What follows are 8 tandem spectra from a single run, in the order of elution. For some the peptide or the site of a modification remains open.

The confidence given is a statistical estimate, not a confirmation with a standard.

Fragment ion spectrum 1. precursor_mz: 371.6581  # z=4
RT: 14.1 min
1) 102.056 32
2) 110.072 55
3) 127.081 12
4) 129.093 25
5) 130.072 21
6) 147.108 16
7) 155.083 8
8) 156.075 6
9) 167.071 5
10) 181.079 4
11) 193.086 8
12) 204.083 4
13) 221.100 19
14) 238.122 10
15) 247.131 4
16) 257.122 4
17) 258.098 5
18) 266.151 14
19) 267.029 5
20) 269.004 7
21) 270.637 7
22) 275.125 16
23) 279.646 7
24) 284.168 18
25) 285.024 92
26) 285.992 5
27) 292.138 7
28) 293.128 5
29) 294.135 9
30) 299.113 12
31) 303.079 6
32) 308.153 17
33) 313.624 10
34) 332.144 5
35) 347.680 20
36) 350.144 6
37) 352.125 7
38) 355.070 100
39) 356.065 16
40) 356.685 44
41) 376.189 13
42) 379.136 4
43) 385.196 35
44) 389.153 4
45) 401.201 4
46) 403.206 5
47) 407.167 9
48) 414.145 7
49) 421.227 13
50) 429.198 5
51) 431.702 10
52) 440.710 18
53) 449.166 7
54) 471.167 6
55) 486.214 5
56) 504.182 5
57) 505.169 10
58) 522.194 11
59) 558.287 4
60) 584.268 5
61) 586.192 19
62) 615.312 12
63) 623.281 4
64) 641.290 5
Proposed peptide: M(+15.99)HEGDEGPGHHHK, secure, 98%
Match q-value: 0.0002 | Neutral mass: 1482.603 Da | Stretches of unproven order: M1-E3, H12-K13
Fragment annotation:
1) 102.056 32 <immonium E>
2) 110.072 55 <immonium H>
3) 127.081 12 <unknown>
4) 129.093 25 <unknown>
5) 130.072 21 <unknown>
6) 147.108 16 <unknown>
7) 155.083 8 <unknown>
8) 156.075 6 <unknown>
9) 167.071 5 <unknown>
10) 181.079 4 <unknown>
11) 193.086 8 <unknown>
12) 204.083 4 <unknown>
13) 221.100 19 <unknown>
14) 238.122 10 <y_6³⁺>
15) 247.131 4 <unknown>
16) 257.122 4 <unknown>
17) 258.098 5 <unknown>
18) 266.151 14 <unknown>
19) 267.029 5 <unknown>
20) 269.004 7 <unknown>
21) 270.637 7 <unknown>
22) 275.125 16 <unknown>
23) 279.646 7 <y_4²⁺>
24) 284.168 18 <y_2>
25) 285.024 92 <unknown>
26) 285.992 5 <unknown>
27) 292.138 7 <int PGH>
28) 293.128 5 <unknown>
29) 294.135 9 <unknown>
30) 299.113 12 <unknown>
31) 303.079 6 <unknown>
32) 308.153 17 <y_5²⁺>
33) 313.624 10 <unknown>
34) 332.144 5 <int GHH>
35) 347.680 20 <unknown>
36) 350.144 6 <b_3-CH4SO>
37) 352.125 7 <unknown>
38) 355.070 100 <unknown>
39) 356.065 16 <unknown>
40) 356.685 44 <y_6²⁺>
41) 376.189 13 <unknown>
42) 379.136 4 <unknown>
43) 385.196 35 <y_7²⁺>
44) 389.153 4 <unknown>
45) 401.201 4 <unknown>
46) 403.206 5 <unknown>
47) 407.167 9 <b_4-CH4SO>
48) 414.145 7 <b_3>
49) 421.227 13 <y_3>
50) 429.198 5 <int PGHH>
51) 431.702 10 <unknown>
52) 440.710 18 <y_8-H2O²⁺>
53) 449.166 7 <unknown>
54) 471.167 6 <b_4>
55) 486.214 5 <unknown>
56) 504.182 5 <unknown>
57) 505.169 10 <unknown>
58) 522.194 11 <b_5-CH4SO>
59) 558.287 4 <y_4>
60) 584.268 5 <unknown>
61) 586.192 19 <b_5>
62) 615.312 12 <y_5>
63) 623.281 4 <unknown>
64) 641.290 5 <unknown>

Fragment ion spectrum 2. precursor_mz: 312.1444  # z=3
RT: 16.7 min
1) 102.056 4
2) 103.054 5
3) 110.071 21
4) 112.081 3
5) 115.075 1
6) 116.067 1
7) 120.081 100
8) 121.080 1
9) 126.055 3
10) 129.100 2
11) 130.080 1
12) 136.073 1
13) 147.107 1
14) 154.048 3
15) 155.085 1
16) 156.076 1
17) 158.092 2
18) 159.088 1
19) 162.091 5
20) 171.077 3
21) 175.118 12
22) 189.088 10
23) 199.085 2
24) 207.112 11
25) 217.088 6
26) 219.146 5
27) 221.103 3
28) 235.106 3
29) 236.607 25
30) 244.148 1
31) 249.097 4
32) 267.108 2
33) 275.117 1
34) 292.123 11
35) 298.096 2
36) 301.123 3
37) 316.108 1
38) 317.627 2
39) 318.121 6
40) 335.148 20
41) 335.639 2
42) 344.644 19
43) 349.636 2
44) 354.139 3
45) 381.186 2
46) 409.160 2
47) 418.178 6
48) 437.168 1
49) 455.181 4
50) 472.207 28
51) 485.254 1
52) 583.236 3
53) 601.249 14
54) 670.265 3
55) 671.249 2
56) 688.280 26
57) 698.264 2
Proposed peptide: VFSEHC(+57.02)R, secure, 99%
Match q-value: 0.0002 | Neutral mass: 933.411 Da | Stretches of unproven order: none
Fragment annotation:
1) 102.056 4 <immonium E>
2) 103.054 5 <unknown>
3) 110.071 21 <immonium H>
4) 112.081 3 <unknown>
5) 115.075 1 <unknown>
6) 116.067 1 <unknown>
7) 120.081 100 <immonium F>
8) 121.080 1 <unknown>
9) 126.055 3 <unknown>
10) 129.100 2 <unknown>
11) 130.080 1 <unknown>
12) 136.073 1 <unknown>
13) 147.107 1 <unknown>
14) 154.048 3 <unknown>
15) 155.085 1 <unknown>
16) 156.076 1 <unknown>
17) 158.092 2 <y_1-NH3>
18) 159.088 1 <unknown>
19) 162.091 5 <unknown>
20) 171.077 3 <unknown>
21) 175.118 12 <y_1>
22) 189.088 10 <unknown>
23) 199.085 2 <unknown>
24) 207.112 11 <int FS-CO>
25) 217.088 6 <unknown>
26) 219.146 5 <a_2>
27) 221.103 3 <unknown>
28) 235.106 3 <int FS>
29) 236.607 25 <y_3²⁺>
30) 244.148 1 <unknown>
31) 249.097 4 <int EH-H2O>
32) 267.108 2 <int EH>
33) 275.117 1 <unknown>
34) 292.123 11 <y_4-H2O²⁺>
35) 298.096 2 <int HC(+57.02)>
36) 301.123 3 <unknown>
37) 316.108 1 <unknown>
38) 317.627 2 <unknown>
39) 318.121 6 <y_2-NH3>
40) 335.148 20 <y_2>
41) 335.639 2 <y_5-H2O²⁺>
42) 344.644 19 <y_5²⁺>
43) 349.636 2 <unknown>
44) 354.139 3 <int SEH>
45) 381.186 2 <unknown>
46) 409.160 2 <unknown>
47) 418.178 6 <y_6²⁺>
48) 437.168 1 <unknown>
49) 455.181 4 <y_3-NH3>
50) 472.207 28 <y_3>
51) 485.254 1 <unknown>
52) 583.236 3 <y_4-H2O>
53) 601.249 14 <y_4>
54) 670.265 3 <y_5-H2O>
55) 671.249 2 <y_5-NH3>
56) 688.280 26 <y_5>
57) 698.264 2 <unknown>

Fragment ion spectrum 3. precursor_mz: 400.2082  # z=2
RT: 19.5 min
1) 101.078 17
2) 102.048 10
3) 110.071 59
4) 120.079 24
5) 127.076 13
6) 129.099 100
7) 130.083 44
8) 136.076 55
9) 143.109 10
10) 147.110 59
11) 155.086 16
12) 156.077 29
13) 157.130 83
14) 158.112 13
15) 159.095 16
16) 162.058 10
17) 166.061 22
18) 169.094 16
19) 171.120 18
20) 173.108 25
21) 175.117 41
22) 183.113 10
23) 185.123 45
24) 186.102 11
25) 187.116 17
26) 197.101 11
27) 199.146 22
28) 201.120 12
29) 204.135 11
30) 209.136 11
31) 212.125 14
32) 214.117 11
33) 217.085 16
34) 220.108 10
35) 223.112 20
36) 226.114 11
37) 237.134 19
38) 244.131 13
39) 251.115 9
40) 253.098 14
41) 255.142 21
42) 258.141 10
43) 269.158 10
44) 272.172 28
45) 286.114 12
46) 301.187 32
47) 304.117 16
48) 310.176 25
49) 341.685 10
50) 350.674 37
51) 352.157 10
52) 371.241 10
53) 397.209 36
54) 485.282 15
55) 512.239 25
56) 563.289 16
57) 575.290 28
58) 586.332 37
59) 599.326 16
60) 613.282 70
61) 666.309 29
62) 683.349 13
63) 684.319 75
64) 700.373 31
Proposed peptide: VHDFPGK, favoured, 80%
Neutral mass: 798.402 Da
Fragment annotation:
1) 101.078 17 <unknown>
2) 102.048 10 <unknown>
3) 110.071 59 <immonium H>
4) 120.079 24 <immonium F>
5) 127.076 13 <unknown>
6) 129.099 100 <unknown>
7) 130.083 44 <unknown>
8) 136.076 55 <unknown>
9) 143.109 10 <unknown>
10) 147.110 59 <y_1>
11) 155.086 16 <unknown>
12) 156.077 29 <unknown>
13) 157.130 83 <unknown>
14) 158.112 13 <unknown>
15) 159.095 16 <unknown>
16) 162.058 10 <unknown>
17) 166.061 22 <unknown>
18) 169.094 16 <unknown>
19) 171.120 18 <unknown>
20) 173.108 25 <unknown>
21) 175.117 41 <unknown>
22) 183.113 10 <unknown>
23) 185.123 45 <unknown>
24) 186.102 11 <unknown>
25) 187.116 17 <unknown>
26) 197.101 11 <unknown>
27) 199.146 22 <unknown>
28) 201.120 12 <unknown>
29) 204.135 11 <y_2>
30) 209.136 11 <a_2>
31) 212.125 14 <unknown>
32) 214.117 11 <unknown>
33) 217.085 16 <unknown>
34) 220.108 10 <unknown>
35) 223.112 20 <unknown>
36) 226.114 11 <unknown>
37) 237.134 19 <b_2>
38) 244.131 13 <unknown>
39) 251.115 9 <unknown>
40) 253.098 14 <unknown>
41) 255.142 21 <unknown>
42) 258.141 10 <unknown>
43) 269.158 10 <unknown>
44) 272.172 28 <unknown>
45) 286.114 12 <unknown>
46) 301.187 32 <y_3>
47) 304.117 16 <unknown>
48) 310.176 25 <unknown>
49) 341.685 10 <unknown>
50) 350.674 37 <y_6²⁺>
51) 352.157 10 <b_3>
52) 371.241 10 <unknown>
53) 397.209 36 <unknown>
54) 485.282 15 <unknown>
55) 512.239 25 <unknown>
56) 563.289 16 <y_5>
57) 575.290 28 <unknown>
58) 586.332 37 <unknown>
59) 599.326 16 <unknown>
60) 613.282 70 <unknown>
61) 666.309 29 <unknown>
62) 683.349 13 <unknown>
63) 684.319 75 <unknown>
64) 700.373 31 <unknown>

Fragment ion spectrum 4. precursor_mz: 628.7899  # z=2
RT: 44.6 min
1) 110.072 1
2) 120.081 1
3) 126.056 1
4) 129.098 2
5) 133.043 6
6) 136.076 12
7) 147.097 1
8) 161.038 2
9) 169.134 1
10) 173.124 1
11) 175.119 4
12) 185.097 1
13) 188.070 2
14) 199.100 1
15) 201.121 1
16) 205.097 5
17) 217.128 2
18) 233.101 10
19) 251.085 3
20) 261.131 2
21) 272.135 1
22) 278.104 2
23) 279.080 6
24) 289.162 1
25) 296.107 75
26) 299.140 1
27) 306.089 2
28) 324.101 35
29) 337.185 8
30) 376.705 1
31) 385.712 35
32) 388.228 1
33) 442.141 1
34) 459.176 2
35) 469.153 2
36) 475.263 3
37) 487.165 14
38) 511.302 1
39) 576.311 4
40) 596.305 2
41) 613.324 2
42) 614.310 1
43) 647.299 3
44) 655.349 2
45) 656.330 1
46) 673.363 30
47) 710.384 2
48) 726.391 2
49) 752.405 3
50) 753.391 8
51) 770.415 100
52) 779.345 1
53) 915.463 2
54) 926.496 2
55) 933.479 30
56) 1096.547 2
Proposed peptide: C(+57.02)YYPPTSVNR, secure, 99%
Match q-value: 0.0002 | Neutral mass: 1255.565 Da | Stretches of unproven order: none
Fragment annotation:
1) 110.072 1 <unknown>
2) 120.081 1 <unknown>
3) 126.056 1 <unknown>
4) 129.098 2 <unknown>
5) 133.043 6 <a_1>
6) 136.076 12 <immonium Y>
7) 147.097 1 <unknown>
8) 161.038 2 <unknown>
9) 169.134 1 <unknown>
10) 173.124 1 <unknown>
11) 175.119 4 <y_1>
12) 185.097 1 <unknown>
13) 188.070 2 <unknown>
14) 199.100 1 <unknown>
15) 201.121 1 <unknown>
16) 205.097 5 <unknown>
17) 217.128 2 <unknown>
18) 233.101 10 <unknown>
19) 251.085 3 <unknown>
20) 261.131 2 <unknown>
21) 272.135 1 <y_2-NH3>
22) 278.104 2 <unknown>
23) 279.080 6 <unknown>
24) 289.162 1 <y_2>
25) 296.107 75 <a_2>
26) 299.140 1 <unknown>
27) 306.089 2 <b_2-H2O>
28) 324.101 35 <b_2>
29) 337.185 8 <y_6²⁺>
30) 376.705 1 <y_7-H2O²⁺>
31) 385.712 35 <y_7²⁺>
32) 388.228 1 <y_3>
33) 442.141 1 <unknown>
34) 459.176 2 <unknown>
35) 469.153 2 <b_3-H2O>
36) 475.263 3 <y_4>
37) 487.165 14 <b_3>
38) 511.302 1 <unknown>
39) 576.311 4 <y_5>
40) 596.305 2 <int PPTSVN>
41) 613.324 2 <unknown>
42) 614.310 1 <unknown>
43) 647.299 3 <unknown>
44) 655.349 2 <y_6-H2O>
45) 656.330 1 <y_6-NH3>
46) 673.363 30 <y_6>
47) 710.384 2 <unknown>
48) 726.391 2 <unknown>
49) 752.405 3 <y_7-H2O>
50) 753.391 8 <y_7-NH3>
51) 770.415 100 <y_7>
52) 779.345 1 <unknown>
53) 915.463 2 <y_8-H2O>
54) 926.496 2 <unknown>
55) 933.479 30 <y_8>
56) 1096.547 2 <y_9>

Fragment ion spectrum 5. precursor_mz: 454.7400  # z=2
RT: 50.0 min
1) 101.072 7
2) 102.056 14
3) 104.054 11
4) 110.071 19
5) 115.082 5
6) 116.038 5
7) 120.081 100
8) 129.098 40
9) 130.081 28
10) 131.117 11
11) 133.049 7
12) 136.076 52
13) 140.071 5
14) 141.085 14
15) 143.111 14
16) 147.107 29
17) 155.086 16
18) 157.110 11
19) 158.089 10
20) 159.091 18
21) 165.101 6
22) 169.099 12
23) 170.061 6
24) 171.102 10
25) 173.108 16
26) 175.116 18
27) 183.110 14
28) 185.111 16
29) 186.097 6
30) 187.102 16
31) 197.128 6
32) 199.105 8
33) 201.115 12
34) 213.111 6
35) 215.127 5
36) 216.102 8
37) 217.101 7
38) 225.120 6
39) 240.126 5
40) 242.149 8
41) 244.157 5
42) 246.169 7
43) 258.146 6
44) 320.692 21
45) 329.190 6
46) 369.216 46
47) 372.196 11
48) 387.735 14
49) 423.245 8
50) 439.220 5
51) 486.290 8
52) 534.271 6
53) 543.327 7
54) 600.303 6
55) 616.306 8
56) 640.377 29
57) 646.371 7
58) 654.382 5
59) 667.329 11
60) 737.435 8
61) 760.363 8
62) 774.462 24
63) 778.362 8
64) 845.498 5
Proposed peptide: none found
Neutral mass: 907.465 Da

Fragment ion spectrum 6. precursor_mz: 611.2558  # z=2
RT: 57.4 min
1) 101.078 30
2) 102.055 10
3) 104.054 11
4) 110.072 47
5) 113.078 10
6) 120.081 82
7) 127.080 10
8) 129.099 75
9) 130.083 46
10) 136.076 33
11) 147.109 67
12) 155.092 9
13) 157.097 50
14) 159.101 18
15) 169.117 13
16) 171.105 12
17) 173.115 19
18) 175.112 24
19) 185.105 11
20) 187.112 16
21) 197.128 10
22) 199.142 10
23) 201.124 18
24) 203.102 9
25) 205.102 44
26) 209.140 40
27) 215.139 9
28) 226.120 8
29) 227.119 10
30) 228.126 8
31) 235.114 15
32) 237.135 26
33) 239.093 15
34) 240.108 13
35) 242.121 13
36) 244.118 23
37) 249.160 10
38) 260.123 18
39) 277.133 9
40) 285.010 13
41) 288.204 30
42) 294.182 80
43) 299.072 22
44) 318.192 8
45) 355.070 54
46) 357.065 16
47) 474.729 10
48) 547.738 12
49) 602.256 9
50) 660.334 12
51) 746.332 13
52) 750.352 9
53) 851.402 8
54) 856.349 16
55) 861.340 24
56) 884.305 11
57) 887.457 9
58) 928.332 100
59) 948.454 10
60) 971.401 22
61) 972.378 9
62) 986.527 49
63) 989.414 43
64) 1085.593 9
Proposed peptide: unknown
Neutral mass: 1220.497 Da

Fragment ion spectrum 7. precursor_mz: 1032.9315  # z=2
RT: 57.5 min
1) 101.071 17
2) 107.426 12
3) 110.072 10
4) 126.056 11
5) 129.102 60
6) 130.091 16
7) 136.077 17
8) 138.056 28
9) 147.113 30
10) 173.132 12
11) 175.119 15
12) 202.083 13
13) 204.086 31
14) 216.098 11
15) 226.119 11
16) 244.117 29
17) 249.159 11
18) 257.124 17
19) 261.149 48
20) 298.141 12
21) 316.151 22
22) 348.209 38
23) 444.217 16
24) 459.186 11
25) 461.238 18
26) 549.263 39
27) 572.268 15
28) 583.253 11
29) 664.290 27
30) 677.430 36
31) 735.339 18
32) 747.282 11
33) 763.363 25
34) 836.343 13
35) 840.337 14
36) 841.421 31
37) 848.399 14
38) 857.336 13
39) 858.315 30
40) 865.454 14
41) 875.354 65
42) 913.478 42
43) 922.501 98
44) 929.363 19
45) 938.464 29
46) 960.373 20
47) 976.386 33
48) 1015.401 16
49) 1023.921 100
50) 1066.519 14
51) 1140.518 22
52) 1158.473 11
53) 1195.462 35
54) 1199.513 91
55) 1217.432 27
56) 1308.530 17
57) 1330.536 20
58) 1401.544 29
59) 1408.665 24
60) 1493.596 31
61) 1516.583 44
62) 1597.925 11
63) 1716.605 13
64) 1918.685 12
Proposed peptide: LSDAGQYLC(+57.02)QAGDDSNSNK with a sodium ion in place of a proton (+21.982 Da); the site is not settled, probable, 90%
Neutral mass: 2063.848 Da
Fragment annotation:
1) 101.071 17 <immonium Q>
2) 107.426 12 <unknown>
3) 110.072 10 <unknown>
4) 126.056 11 <unknown>
5) 129.102 60 <y_1-H2O>
6) 130.091 16 <unknown>
7) 136.077 17 <immonium Y>
8) 138.056 28 <unknown>
9) 147.113 30 <y_1>
10) 173.132 12 <unknown>
11) 175.119 15 <unknown>
12) 202.083 13 <unknown>
13) 204.086 31 <unknown>
14) 216.098 11 <unknown>
15) 226.119 11 <unknown>
16) 244.117 29 <unknown>
17) 249.159 11 <unknown>
18) 257.124 17 <int AGQ>
19) 261.149 48 <unknown>
20) 298.141 12 <b_3-H2O>
21) 316.151 22 <b_3>
22) 348.209 38 <unknown>
23) 444.217 16 <b_5>
24) 459.186 11 <unknown>
25) 461.238 18 <unknown>
26) 549.263 39 <y_5>
27) 572.268 15 <b_6>
28) 583.253 11 <unknown>
29) 664.290 27 <y_6>
30) 677.430 36 <unknown>
31) 735.339 18 <b_7>
32) 747.282 11 <unknown>
33) 763.363 25 <unknown>
34) 836.343 13 <unknown>
35) 840.337 14 <unknown>
36) 841.421 31 <unknown>
37) 848.399 14 <b_8>
38) 857.336 13 <unknown>
39) 858.315 30 <y_8>
40) 865.454 14 <unknown>
41) 875.354 65 <y_16²⁺>
42) 913.478 42 <unknown>
43) 922.501 98 <unknown>
44) 929.363 19 <y_9>
45) 938.464 29 <unknown>
46) 960.373 20 <unknown>
47) 976.386 33 <y_18²⁺>
48) 1015.401 16 <unknown>
49) 1023.921 100 <prec-H2O²⁺>
50) 1066.519 14 <unknown>
51) 1140.518 22 <unknown>
52) 1158.473 11 <unknown>
53) 1195.462 35 <unknown>
54) 1199.513 91 <unknown>
55) 1217.432 27 <y_11>
56) 1308.530 17 <unknown>
57) 1330.536 20 <y_12>
58) 1401.544 29 <b_13>
59) 1408.665 24 <unknown>
60) 1493.596 31 <y_13>
61) 1516.583 44 <b_14>
62) 1597.925 11 <unknown>
63) 1716.605 13 <unknown>
64) 1918.685 12 <unknown>

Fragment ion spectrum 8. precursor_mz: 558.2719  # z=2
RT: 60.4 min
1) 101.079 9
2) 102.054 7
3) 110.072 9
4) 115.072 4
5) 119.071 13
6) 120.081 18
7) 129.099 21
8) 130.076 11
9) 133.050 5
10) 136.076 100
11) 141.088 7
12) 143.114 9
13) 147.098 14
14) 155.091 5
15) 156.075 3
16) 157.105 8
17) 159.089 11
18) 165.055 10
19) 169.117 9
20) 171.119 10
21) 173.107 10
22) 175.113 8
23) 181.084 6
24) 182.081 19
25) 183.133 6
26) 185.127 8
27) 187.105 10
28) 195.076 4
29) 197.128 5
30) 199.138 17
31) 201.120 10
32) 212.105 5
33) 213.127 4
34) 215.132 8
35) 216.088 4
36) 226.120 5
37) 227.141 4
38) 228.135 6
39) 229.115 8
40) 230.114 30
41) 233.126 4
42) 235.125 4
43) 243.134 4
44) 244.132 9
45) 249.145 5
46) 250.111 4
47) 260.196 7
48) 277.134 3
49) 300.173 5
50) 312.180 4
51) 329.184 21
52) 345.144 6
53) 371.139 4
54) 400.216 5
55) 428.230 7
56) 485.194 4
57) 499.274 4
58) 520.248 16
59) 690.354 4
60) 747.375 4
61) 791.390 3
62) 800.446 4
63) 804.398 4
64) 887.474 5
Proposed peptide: TQVVAGTNYY, uncertain, 40%
Neutral mass: 1114.529 Da
Fragment annotation:
1) 101.079 9 <unknown>
2) 102.054 7 <unknown>
3) 110.072 9 <unknown>
4) 115.072 4 <unknown>
5) 119.071 13 <unknown>
6) 120.081 18 <unknown>
7) 129.099 21 <unknown>
8) 130.076 11 <unknown>
9) 133.050 5 <unknown>
10) 136.076 100 <immonium Y>
11) 141.088 7 <unknown>
12) 143.114 9 <unknown>
13) 147.098 14 <unknown>
14) 155.091 5 <unknown>
15) 156.075 3 <unknown>
16) 157.105 8 <unknown>
17) 159.089 11 <unknown>
18) 165.055 10 <unknown>
19) 169.117 9 <unknown>
20) 171.119 10 <unknown>
21) 173.107 10 <unknown>
22) 175.113 8 <unknown>
23) 181.084 6 <unknown>
24) 182.081 19 <y_1>
25) 183.133 6 <unknown>
26) 185.127 8 <unknown>
27) 187.105 10 <unknown>
28) 195.076 4 <unknown>
29) 197.128 5 <unknown>
30) 199.138 17 <unknown>
31) 201.120 10 <unknown>
32) 212.105 5 <b_2-H2O>
33) 213.127 4 <unknown>
34) 215.132 8 <unknown>
35) 216.088 4 <unknown>
36) 226.120 5 <unknown>
37) 227.141 4 <unknown>
38) 228.135 6 <int VAG>
39) 229.115 8 <unknown>
40) 230.114 30 <b_2>
41) 233.126 4 <unknown>
42) 235.125 4 <unknown>
43) 243.134 4 <unknown>
44) 244.132 9 <unknown>
45) 249.145 5 <unknown>
46) 250.111 4 <unknown>
47) 260.196 7 <unknown>
48) 277.134 3 <unknown>
49) 300.173 5 <unknown>
50) 312.180 4 <unknown>
51) 329.184 21 <b_3>
52) 345.144 6 <y_2>
53) 371.139 4 <unknown>
54) 400.216 5 <unknown>
55) 428.230 7 <unknown>
56) 485.194 4 <unknown>
57) 499.274 4 <unknown>
58) 520.248 16 <unknown>
59) 690.354 4 <unknown>
60) 747.375 4 <unknown>
61) 791.390 3 <unknown>
62) 800.446 4 <unknown>
63) 804.398 4 <unknown>
64) 887.474 5 <unknown>

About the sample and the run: The sample was prepared from Homo sapiens. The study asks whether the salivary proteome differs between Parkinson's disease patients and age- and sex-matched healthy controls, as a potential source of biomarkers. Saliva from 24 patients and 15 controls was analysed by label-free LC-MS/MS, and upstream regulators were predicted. The proteins underwent trypsin digestion. The experiment used Q Exactive as its mass spectrometer.